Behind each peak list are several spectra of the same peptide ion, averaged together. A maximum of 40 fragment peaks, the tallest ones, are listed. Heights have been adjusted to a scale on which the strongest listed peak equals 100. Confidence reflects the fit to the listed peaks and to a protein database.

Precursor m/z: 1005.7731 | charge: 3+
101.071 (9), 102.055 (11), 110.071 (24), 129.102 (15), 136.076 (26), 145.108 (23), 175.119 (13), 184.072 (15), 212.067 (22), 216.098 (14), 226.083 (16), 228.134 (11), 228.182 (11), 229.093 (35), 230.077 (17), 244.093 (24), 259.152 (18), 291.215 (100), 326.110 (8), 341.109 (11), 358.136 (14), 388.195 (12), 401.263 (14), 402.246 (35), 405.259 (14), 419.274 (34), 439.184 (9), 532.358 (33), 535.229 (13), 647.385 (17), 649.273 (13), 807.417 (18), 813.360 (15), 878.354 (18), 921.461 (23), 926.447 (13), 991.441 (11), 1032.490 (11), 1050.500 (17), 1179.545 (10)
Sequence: [+144.1021]-NEM[+15.9949]NNNLNNEFNNNEENC[+57.0215]DIQK[+144.1021] - near certain
Modifications: an iTRAQ 4-plex tag on the N-terminus, oxidation on M3, carbamidomethylation on C18 and an iTRAQ 4-plex tag on K22
Elemental formula: C114[13C]6H187N37[15N]2O48S2
Intensity explained: 72%
Bonds covered: 12 of 21
Residues whose order the peaks leave open: N5-N14
Fragment assignments:
ion	m/z
immonium Q	101.071
immonium E	102.055
intact tag	145.108
int(NE-CO)	216.098
int(NE-H2O)	226.083
int(NL)	228.134
int(NN)	229.093
int(NE)	244.093
b_1	259.152
y_1	291.215
int(NNE)	358.136
b_2	388.195
y_2-H2O	401.263
y_2-NH3	402.246
y_2	419.274
y_3	532.358
b_3	535.229
y_4	647.385
b_4	649.273
y_5	807.417
b_6-CH4SO	813.360
y_6	921.461
b_7-CH4SO	926.447
y_7-H2O	1032.490
y_7	1050.500
y_8	1179.545

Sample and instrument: Species sampled: Plasmodium falciparum. MS2 fragmentation method: HCD.